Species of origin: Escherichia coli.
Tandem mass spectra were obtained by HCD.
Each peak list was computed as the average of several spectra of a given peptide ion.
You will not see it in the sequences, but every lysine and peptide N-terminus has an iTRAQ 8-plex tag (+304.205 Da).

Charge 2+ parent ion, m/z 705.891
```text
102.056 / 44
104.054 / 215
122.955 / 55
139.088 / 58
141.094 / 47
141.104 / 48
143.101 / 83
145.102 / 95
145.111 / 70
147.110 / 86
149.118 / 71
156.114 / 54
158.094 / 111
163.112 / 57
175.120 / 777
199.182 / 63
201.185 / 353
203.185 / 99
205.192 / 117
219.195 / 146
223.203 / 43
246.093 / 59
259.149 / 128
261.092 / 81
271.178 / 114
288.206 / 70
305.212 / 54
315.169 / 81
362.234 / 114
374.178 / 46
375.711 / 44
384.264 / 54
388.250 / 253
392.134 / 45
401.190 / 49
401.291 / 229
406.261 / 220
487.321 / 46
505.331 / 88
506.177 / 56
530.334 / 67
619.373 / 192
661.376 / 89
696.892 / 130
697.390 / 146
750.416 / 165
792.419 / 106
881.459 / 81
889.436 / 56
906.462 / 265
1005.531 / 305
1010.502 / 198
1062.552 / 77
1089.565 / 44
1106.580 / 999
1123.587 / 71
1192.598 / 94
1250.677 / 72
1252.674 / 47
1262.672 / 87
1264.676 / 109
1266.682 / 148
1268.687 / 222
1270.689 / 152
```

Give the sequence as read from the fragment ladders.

The precursor's neutral mass is 1409.767 Da, given m/z 705.891 and charge 2+.

y series (read from the C-terminus; start 19.018, water plus a proton):
y1 175.120: +156.102 = R
y2 288.206: +113.086 = L/I
y3 401.291: +113.085 = L/I
y4 530.334: +129.043 = E
y5 661.376: +131.042 = M
y6 792.419: +131.043 = M
y7 906.462: +114.043 = N
y8 1005.531: +99.069 = V
Last y ion to whole peptide (MH+): 405.24 = T with the terminal +304.21

b series, N-terminal end first, starting from the mass of a proton (1.007):
b1 406.261: +405.254 = T with the terminal +304.21
b2 505.331: +99.070 = V
b3 619.373: +114.042 = N
b4 750.416: +131.043 = M
b5 881.459: +131.043 = M
b6 1010.502: +129.043 = E
b7 1123.587: +113.085 = L/I
Beyond the last b ion, up to the whole peptide (MH+, less water): 269.18 = a gap consistent with L/I + R

The peptide TVNMMELIR is the match, with a theoretical mass of 1409.768 Da. Telling L from I takes more than these masses.

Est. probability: 99%
Annotated peaks: 102.06 [immonium E], 104.05 [immonium M], 158.09 [y1-NH3], 175.12 [y1], 246.09 [internal NM], 261.09 [internal ME], 271.18 [y2-NH3], 288.21 [y2], 305.21 [intact tag], 374.18 [internal MEL], 384.26 [y3-NH3], 392.13 [internal MME], 401.29 [y3], 406.26 [b1], 487.32 [b2-H2O], 505.33 [b2], 506.18 [internal NMME], 530.33 [y4], 619.37 [b3], 661.38 [y5], 696.89 [prec-H2O++], 697.39 [prec-NH3++], 750.42 [b4], 792.42 [y6], 881.46 [b5], 889.44 [y7-NH3], 906.46 [y7], 1005.53 [y8], 1010.50 [b6], 1123.59 [b7]